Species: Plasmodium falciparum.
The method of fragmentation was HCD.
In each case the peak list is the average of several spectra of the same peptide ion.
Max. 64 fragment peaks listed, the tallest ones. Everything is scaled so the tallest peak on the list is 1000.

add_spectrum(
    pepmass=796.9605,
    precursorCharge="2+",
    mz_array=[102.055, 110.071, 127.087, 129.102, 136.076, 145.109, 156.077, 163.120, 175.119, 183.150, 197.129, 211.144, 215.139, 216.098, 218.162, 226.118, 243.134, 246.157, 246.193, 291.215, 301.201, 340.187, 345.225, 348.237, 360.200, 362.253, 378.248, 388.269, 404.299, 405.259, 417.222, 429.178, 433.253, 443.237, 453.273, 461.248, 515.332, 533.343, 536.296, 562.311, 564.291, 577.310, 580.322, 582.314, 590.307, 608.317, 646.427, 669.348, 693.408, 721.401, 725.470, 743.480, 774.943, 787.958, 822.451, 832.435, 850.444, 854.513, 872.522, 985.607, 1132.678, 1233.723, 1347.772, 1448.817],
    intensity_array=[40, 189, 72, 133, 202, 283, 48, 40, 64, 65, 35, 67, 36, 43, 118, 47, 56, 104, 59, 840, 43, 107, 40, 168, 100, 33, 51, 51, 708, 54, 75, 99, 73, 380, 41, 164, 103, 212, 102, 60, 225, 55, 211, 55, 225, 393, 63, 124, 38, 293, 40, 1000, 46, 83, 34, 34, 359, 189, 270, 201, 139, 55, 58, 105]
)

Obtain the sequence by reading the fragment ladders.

Since the precursor at m/z 796.9605 has charge 2+, its neutral mass is 1591.906 Da.

Series: y; read from: C-terminus; start: water plus a proton (19.018):
y1 291.215: +272.197 = K(+144.10)
y2 404.299: +113.084 = L/I
y3 533.343: +129.044 = E
y4 646.427: +113.084 = L/I
y5 743.480: +97.053 = P
y6 872.522: +129.042 = E
y7 985.607: +113.085 = L/I
y8 1132.678: +147.071 = F
y9 1233.723: +101.045 = T
y10 1347.772: +114.049 = N
What remains between the final y ion and the whole peptide (MH+)? 245.14 = T with the terminal +144.10

b ladder, read from the N-terminal end, beginning with a proton (1.007):
b1 246.157: +245.150 = T with the terminal +144.10
b2 360.200: +114.043 = N
b3 461.248: +101.048 = T
b4 608.317: +147.069 = F
b5 721.401: +113.084 = L/I
b6 850.444: +129.043 = E

(+144.10)-TNTFIEPLEIK(+144.10) is the matched peptide, and its calculated mass is 1591.906 Da. Caveat: nothing in these steps tells L from I.

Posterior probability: 99%
What each peak is:
  291.215 y1
  404.299 y2
  533.343 y3
  646.427 y4
  743.480 y5
  872.522 y6
  985.607 y7
  1132.678 y8
  1233.723 y9
  1347.772 y10
  246.157 b1
  360.200 b2
  461.248 b3
  608.317 b4
  721.401 b5
  850.444 b6
  515.332 y3-H2O
  725.470 y5-H2O
  854.513 y6-H2O
  443.237 b3-H2O
  590.307 b4-H2O
  832.435 b6-H2O
  218.162 a1
  433.253 a3
  580.322 a4
  693.408 a5
  822.451 a6
  787.958 precursor-H2O^2
  183.150 internal PL-CO
  211.144 internal PL
  215.139 internal IE-CO
  216.098 internal NT
  243.134 internal IE
  340.187 internal IEP
  453.273 internal IEPL
  102.055 imm(E)
  145.109 intact tag